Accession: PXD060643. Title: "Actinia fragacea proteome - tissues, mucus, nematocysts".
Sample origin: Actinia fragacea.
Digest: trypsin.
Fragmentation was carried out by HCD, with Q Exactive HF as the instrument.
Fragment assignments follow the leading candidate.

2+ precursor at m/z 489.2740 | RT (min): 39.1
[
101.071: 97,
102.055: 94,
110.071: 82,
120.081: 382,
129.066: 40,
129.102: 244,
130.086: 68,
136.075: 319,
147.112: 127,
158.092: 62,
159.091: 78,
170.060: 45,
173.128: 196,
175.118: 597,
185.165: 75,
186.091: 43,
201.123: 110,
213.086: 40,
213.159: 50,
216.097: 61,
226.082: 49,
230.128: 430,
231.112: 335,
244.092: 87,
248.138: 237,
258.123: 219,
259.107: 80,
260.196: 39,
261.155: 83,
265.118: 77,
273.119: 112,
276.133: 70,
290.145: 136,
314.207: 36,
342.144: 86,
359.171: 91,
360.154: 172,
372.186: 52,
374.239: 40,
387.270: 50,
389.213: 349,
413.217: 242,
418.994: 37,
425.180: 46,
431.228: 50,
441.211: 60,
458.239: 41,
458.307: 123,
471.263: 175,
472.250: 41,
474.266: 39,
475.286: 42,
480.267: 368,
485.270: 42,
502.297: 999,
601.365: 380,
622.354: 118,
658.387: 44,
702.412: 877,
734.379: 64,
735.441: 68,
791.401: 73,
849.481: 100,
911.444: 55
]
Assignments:
- 101.071: a1
- 120.081: imm. F
- 158.092: y1-NH3
- 173.128: internal TV-CO
- 175.118: y1
- 185.165: internal VL-CO
- 201.123: internal TV
- 213.159: internal VL
- 248.138: a2
- 258.123: b2-H2O
- 259.107: b2-NH3
- 273.119: y2-NH3
- 276.133: b2
- 290.145: y2
- 314.207: internal TVL
- 359.171: b3-H2O
- 360.154: b3-NH3
- 372.186: y3-NH3
- 389.213: y3
- 458.239: b4-H2O
- 480.267: parent-H2O 2+
- 485.270: y4-NH3
- 502.297: y4
- 601.365: y5
- 702.412: y6
- 849.481: y7
Potential peptides:
1. QFTVLVDR, probability 99%
Formula: C44H72N12O13
Explained intensity: 61%
Backbone bonds with an ion: 7 of 7
From protein: Alpha-mannosidase (LOC116289045, A0A6P8HGV7)
Residues: 777-784
Precursor neutral mass: 976.533 Da